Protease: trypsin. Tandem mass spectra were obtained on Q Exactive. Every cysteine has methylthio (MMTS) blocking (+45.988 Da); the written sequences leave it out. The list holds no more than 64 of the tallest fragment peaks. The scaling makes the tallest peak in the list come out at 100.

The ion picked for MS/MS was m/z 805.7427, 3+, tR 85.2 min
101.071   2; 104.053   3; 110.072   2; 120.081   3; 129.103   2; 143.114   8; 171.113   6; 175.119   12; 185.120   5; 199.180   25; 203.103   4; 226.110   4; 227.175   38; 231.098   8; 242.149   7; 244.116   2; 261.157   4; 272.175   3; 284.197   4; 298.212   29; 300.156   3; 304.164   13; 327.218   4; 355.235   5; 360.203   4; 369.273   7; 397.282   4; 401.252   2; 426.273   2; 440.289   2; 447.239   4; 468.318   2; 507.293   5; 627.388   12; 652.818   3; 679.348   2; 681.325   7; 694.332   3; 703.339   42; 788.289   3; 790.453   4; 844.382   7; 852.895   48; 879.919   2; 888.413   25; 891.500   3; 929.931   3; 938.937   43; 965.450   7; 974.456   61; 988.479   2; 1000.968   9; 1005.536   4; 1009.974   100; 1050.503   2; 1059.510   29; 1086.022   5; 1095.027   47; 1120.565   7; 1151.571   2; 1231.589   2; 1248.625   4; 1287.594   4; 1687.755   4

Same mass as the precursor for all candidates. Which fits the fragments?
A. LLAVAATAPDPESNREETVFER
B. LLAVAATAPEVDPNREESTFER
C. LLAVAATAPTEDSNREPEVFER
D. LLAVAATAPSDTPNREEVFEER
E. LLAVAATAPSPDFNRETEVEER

D fits best. A count of matched b and y ions gives 14 for A, 14 for B, 15 for C, 17 for D and 14 for E.

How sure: secure, 99%
Annotated peaks:
imm(F)	120.081
internal AV	171.113
y1	175.119
a2	199.180
b2	227.175
internal AVA	242.149
internal LAV	284.197
b3	298.212
y2	304.164
internal LAVA	355.235
b4	397.282
b5	468.318
y10²⁺	652.818
y5	679.348
y11-H2O²⁺	694.332
y11²⁺	703.339
y14-NH3²⁺	844.382
y14²⁺	852.895
y15²⁺	888.413
y16-H2O²⁺	929.931
y16²⁺	938.937
y17-H2O²⁺	965.450
y17²⁺	974.456
y18-H2O²⁺	1000.968
y18²⁺	1009.974
y19-H2O²⁺	1050.503
y19²⁺	1059.510
y20-H2O²⁺	1086.022
y20²⁺	1095.027
y21²⁺	1151.571
y10-NH3	1287.594
y14-NH3	1687.755
Looks chimeric with: TEMQDNTYPEILR, charge 2, m/z 805.38; its peaks: b2 231.098, y7 891.500, y8 1005.536, y9 1120.565, y10 1248.625